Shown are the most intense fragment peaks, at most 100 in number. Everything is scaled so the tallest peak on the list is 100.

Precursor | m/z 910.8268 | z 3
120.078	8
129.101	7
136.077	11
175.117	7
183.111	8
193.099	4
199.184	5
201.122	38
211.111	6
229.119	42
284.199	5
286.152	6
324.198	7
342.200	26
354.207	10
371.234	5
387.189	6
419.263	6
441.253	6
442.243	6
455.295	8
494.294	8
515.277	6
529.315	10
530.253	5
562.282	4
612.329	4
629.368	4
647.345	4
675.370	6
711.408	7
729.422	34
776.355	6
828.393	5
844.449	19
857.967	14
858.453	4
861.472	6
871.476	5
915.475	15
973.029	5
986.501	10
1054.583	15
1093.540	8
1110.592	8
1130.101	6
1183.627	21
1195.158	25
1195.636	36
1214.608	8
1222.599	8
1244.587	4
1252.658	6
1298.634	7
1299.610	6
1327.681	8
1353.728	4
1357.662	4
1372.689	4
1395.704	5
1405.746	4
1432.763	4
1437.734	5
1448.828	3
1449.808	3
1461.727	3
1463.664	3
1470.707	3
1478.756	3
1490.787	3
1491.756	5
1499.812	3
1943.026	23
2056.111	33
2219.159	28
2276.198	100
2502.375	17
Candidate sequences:
1. EVLLGYLLDFIRDEPLDSLASPVR, 0.99
Modified residues: none | Chemical formula: C125H200N30O38 | Calculated monoisotopic mass: 2729.4640 Da | Cleavages seen: 16 of 23 | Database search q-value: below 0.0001 | Neutral mass: 2729.459 Da | Stretches of unproven order: E1-V2, F10-R12, P15-L16, S18-L19, A20-S21, P22-V23
Peak assignments:
y1 +R: 175.117
y3 +PV: 371.234
y5 +AS: 529.315
y7 +SL: 729.422
y8 +D: 844.449
y10 +PL: 1054.583
y11 +E: 1183.627
y12 +D: 1298.634
y15 2+ +FIR: 857.967
y16 2+ +D: 915.475
y17 +L: 1943.026
y18 +L: 2056.111
y19 +Y: 2219.159
y20 +G: 2276.198
y21 2+ +L: 1195.158
y22 +L: 2502.375
b2 +EV: 229.119
b3 +L: 342.200
b4 +L: 455.295
b6 +GY: 675.370
y3-NH3: 354.207
y4-NH3: 441.253
y7-H2O: 711.408
y13-NH3: 1437.734
y20-NH3 2+: 1130.101
b2-H2O: 211.111
b3-H2O: 324.198
b5-H2O: 494.294
a2: 201.122
int. LLG: 284.199
int. DSLA: 387.189
immonium Y: 136.077

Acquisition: Derived from Sus scrofa domesticus. Sample conditions: material: spermatozoa. Protease for the digest: trypsin. The instrument in this experiment was TripleTOF 5600.